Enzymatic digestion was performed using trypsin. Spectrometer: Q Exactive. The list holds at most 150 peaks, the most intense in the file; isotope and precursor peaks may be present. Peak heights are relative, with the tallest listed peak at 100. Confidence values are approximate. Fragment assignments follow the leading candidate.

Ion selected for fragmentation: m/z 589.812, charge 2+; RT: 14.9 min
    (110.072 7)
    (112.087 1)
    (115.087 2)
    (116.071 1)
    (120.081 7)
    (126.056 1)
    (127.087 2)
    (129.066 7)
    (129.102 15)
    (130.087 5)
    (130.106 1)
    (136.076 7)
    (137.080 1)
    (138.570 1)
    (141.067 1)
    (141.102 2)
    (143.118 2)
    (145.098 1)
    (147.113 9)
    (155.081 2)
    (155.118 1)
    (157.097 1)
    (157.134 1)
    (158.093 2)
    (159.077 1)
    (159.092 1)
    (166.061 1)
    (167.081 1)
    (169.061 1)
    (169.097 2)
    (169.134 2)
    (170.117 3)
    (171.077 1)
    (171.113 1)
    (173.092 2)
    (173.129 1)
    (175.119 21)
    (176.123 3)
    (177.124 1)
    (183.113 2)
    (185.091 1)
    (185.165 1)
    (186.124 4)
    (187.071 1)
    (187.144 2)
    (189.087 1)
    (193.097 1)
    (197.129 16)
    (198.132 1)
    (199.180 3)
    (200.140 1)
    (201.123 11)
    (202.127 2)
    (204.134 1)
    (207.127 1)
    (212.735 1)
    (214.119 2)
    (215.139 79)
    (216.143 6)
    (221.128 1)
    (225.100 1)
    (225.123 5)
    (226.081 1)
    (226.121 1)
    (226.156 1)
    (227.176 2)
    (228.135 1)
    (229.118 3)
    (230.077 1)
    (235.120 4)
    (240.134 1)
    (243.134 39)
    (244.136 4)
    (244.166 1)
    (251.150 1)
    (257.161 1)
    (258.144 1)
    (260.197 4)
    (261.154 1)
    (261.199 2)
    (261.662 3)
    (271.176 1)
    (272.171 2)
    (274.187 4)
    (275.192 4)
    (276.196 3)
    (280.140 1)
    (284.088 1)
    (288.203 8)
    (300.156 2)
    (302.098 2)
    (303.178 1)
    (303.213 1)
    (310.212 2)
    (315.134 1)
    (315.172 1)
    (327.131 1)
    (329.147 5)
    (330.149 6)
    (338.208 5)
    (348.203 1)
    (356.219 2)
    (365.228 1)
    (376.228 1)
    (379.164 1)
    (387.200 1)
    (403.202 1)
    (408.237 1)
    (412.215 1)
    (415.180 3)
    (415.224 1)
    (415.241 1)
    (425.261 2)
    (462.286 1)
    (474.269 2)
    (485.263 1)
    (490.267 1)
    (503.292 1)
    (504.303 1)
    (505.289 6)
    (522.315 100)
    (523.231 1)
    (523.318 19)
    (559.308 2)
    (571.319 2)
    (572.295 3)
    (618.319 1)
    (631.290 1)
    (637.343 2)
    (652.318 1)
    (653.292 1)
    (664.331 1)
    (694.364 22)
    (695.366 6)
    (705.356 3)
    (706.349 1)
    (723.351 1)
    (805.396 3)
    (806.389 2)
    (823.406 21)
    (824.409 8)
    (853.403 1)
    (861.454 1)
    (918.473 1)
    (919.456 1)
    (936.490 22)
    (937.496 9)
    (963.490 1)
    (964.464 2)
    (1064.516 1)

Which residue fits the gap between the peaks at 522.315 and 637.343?
Taking the difference yields 115.028, in agreement with aspartate (D), residue mass 115.027.

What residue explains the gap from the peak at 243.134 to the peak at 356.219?
A difference of 113.085 is observed; it matches leucine or isoleucine (L/I), residue mass 113.084.

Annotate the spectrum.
{"522.315": "y4", "215.139": "a2", "243.134": "b2", "694.364": "y6", "936.490": "y8", "175.119": "y1", "823.406": "y7", "523.318": "y4 M+1", "937.496": "y8 M+1", "824.409": "y7 M+1", "288.203": "y2", "110.072": "Imm-H", "216.143": "a2 M+1", "695.366": "y6 M+1", "505.289": "y4-NH3", "225.123": "b2-H2O", "338.208": "b3-H2O", "235.120": "internal PH", "244.136": "b2 M+1", "199.180": "internal IL-CO", "805.396": "y7-H2O", "415.180": "internal LEGD", "176.123": "y1 M+1", "637.343": "y5", "302.098": "internal EGD", "158.093": "y1-NH3", "356.219": "b3", "425.261": "y3", "300.156": "internal LEG", "227.176": "internal IL", "284.088": "internal EGD-H2O", "504.303": "y4-H2O", "159.077": "internal EG-CO", "403.202": "y7-H2O(2+)", "919.456": "y8-NH3", "348.203": "internal PHL", "112.087": "Imm-R-NH3", "169.061": "internal EG-H2O", "918.473": "y8-H2O", "251.150": "internal HL", "408.237": "y3-NH3", "271.176": "y2-NH3", "485.263": "b4", "187.071": "internal EG"}

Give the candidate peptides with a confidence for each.
EILEGDPHLR (prob. 99%)

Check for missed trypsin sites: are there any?
There are none.